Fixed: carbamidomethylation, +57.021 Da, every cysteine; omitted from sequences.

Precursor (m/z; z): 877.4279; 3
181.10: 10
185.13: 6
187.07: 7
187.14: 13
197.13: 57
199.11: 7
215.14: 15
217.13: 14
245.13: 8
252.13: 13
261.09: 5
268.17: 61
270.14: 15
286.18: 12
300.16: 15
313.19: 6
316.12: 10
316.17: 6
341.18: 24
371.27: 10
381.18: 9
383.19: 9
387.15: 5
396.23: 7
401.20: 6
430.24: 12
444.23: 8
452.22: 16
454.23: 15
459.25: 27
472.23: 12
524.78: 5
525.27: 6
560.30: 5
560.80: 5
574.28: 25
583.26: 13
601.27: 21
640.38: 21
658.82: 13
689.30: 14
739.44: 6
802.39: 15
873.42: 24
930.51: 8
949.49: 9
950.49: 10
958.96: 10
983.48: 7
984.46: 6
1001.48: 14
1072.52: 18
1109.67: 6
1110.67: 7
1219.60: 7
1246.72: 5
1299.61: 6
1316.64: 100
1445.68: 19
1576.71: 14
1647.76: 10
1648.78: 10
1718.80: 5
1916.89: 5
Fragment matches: {"int PT-H2O": 181.10, "int AI": 185.13, "int DA": 187.07, "a2": 187.14, "b2-H2O": 197.13, "int PT": 199.11, "b2": 215.14, "int PF-CO": 217.13, "int PF": 245.13, "int PTA-H2O": 252.13, "int ME": 261.09, "b3-H2O": 268.17, "int PTA": 270.14, "b3": 286.18, "int AID": 300.16, "int QAL": 313.19, "int DAE": 316.12, "int PFA": 316.17, "int PTAA": 341.18, "int TAID": 401.20, "int PFAQ": 444.23, "y3": 459.25, "y4": 574.28, "int PTAAME": 601.27, "y11++": 658.82, "y5": 689.30, "y6": 802.39, "y7": 873.42, "y17++": 958.96, "y8-H2O": 983.48, "y8-NH3": 984.46, "y8": 1001.48, "y9": 1072.52, "y11-NH3": 1299.61, "y11": 1316.64, "y12": 1445.68, "y13": 1576.71, "y14": 1647.76, "y15": 1718.80, "y17": 1916.89}
Candidates, best first:
1. LTAIDAEPTAAMEPFAQALDDFHR (99%)
Modified residues: none | Chemical formula: C116H176N30O38S | Monoisotopic mass: 2629.2483 Da | Precursor error: +5.2 ppm | Cleavages seen: 15 of 23 | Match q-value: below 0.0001 | Organism: Streptomyces peucetius | Neutral mass: 2629.262 Da | Order taken from the database: L1-T2, I4-E7, P8-T9, P14-F15, F22-R24

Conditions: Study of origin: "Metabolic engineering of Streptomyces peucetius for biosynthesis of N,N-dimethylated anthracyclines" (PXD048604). Sample from Streptomyces peucetius subsp. caesius. Digestion of the proteins employed trypsin. Note that the data were acquired on Q Exactive HF with HCD fragmentation.